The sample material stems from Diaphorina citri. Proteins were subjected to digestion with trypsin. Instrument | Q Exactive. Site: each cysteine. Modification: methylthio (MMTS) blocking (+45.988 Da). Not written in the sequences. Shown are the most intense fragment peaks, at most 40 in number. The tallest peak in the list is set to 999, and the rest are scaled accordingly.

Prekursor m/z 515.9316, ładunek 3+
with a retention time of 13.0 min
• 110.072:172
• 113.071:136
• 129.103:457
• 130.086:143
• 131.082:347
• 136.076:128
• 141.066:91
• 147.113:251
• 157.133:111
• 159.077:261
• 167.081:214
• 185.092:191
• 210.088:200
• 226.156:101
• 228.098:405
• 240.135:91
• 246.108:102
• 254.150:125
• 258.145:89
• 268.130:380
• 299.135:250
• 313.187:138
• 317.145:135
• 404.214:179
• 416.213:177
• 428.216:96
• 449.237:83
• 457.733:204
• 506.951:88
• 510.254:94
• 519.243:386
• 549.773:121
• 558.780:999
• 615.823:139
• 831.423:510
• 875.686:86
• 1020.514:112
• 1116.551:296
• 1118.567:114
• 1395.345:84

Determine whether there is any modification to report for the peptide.
Yep: deamidation on N12.

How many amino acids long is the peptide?
Number of residues: 16.

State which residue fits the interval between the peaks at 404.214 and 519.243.
The two peaks differ by 115.029; this matches asparagine (N) with deamidation, residue mass 115.027.

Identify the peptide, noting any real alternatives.
ASSAIPSTPSKN[Deamidated]GAEK (confident, 99%)

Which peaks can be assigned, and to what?
y1 (147.113), y4 (404.214), y5 (519.243), y8 (831.423), y8++ (416.213), y10++ (510.254), y11 (1116.551), y11++ (558.780), b2 (159.077), b3 (246.108), b4 (317.145), y1-H2O (129.103), y1-NH3 (130.086), y2-H2O (258.145), y9-H2O++ (457.733), y11-H2O++ (549.773), b2-H2O (141.066), b3-H2O (228.098), b4-H2O (299.135), a2 (131.082), internal PS-H2O (167.081), internal PS (185.092), internal PSK (313.187), internal PSKN[Deamidated] (428.216)

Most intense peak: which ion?
m/z 558.780 is assigned as y11++, that is, the last 11 residues (PSTPSKNGAEK), charge 2+.

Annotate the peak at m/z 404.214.
At m/z 404.214 the ion is y4, which denotes the last 4 residues (GAEK), charge 1+.

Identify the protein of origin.
Vitellogenin-2-like (LOC103513510, A0A3Q0J6A6), residues 94 to 109 (shared; other genes: 1).

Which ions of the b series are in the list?
b2, b3 and b4.